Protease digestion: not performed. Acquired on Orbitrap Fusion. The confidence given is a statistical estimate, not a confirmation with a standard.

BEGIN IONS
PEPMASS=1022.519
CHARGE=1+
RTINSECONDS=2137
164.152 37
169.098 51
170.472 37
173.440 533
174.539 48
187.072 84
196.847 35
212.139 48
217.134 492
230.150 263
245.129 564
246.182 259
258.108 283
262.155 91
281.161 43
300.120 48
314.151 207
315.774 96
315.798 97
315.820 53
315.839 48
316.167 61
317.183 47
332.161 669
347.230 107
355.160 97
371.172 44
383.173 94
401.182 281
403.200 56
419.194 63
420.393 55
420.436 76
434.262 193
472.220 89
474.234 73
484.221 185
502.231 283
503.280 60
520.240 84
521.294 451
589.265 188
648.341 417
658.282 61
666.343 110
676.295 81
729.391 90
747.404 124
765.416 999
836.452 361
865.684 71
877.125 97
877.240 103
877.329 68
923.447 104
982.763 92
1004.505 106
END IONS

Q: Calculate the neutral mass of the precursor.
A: (m/z − 1.00728) × 1 = 1021.512 Da.

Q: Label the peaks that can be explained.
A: 765.416 -> y7 | 332.161 -> int PFS | 245.129 -> int PF | 217.134 -> int PF-CO | 521.294 -> y5 | 648.341 -> int PFSSTK | 836.452 -> y8 | 502.231 -> b5 | 258.108 -> b3 | 230.150 -> int TK | 246.182 -> y2 | 314.151 -> int PFS-H2O | 434.262 -> y4 | 589.265 -> b6 | 484.221 -> b5-H2O | 747.404 -> y7-H2O | 347.230 -> y3 | 1004.505 -> p-H2O | 355.160 -> b4 | 520.240 -> int PFSST | 187.072 -> b2 | 676.295 -> b7 | 474.234 -> a5 | 419.194 -> int PFSS | 316.167 -> int APF | 658.282 -> b7-H2O | 503.280 -> y5-H2O | 403.200 -> int APFS | 169.098 -> int AP | 212.139 -> int TK-H2O | 317.183 -> int STK

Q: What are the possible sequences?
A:
1. GEAPFSSTKV [0.99]